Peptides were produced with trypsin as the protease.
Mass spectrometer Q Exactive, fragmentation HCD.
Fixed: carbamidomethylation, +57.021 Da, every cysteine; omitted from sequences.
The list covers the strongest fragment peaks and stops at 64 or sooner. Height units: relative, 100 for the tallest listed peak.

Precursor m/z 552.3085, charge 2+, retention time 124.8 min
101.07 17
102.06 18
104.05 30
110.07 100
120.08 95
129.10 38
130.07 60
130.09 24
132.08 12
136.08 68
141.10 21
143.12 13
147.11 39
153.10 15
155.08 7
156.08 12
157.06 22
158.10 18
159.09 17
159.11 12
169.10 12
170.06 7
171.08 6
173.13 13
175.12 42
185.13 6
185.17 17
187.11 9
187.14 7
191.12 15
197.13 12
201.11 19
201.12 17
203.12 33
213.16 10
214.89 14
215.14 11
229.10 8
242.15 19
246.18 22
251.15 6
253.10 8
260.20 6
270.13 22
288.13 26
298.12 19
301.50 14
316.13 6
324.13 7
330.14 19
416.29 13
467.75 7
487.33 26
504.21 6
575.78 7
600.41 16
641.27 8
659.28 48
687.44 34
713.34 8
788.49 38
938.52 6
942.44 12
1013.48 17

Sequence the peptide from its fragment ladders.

The precursor ion at m/z 552.3085 carries charge 2+, so its neutral mass is 1102.602 Da.

y series read C-terminus first; origin at water plus a proton (19.018):
y1 147.11: +128.09 = K
y2 246.18: +99.07 = V
y4 416.29: +170.11 = perhaps A + V, or G + L/I (order unknown)
y5 487.33: +71.04 = A
y6 600.41: +113.08 = L/I
y7 687.44: +87.03 = S
y8 788.49: +101.05 = T
From the last y ion to the whole peptide (MH+): 315.12 = perhaps E + W (order unknown)

Beginning at a proton (1.007), read the b ions from the N-terminus:
b2 316.13: +315.12 = perhaps E + W (order unknown)
b4 504.21: +188.08 = perhaps G + M, or S + T (order unknown)

Combined: [gap 315.12]TSLA[gap 170.11]VK. These steps give only the mass of each gap. Leu and Ile weigh the same, so both are written L.

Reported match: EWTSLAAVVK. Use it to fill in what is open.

EW weighs 315.122, for the gap of 315.12.
AV weighs 170.106, for the gap of 170.11.
The whole peptide comes to 1102.602 Da, against 1102.602 measured.

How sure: 0.99
Peak labels:
y1+ 147.11
y2+ 246.18
y4+ 416.29
y5+ 487.33
y6+ 600.41
y7+ 687.44
y8+ 788.49
b2+ 316.13
b4+ 504.21
y1-H2O+ 129.10
y1-NH3+ 130.09
b2-H2O+ 298.12
a1+ 102.06
a2+ 288.13
internal AAV 242.15
imm W 159.09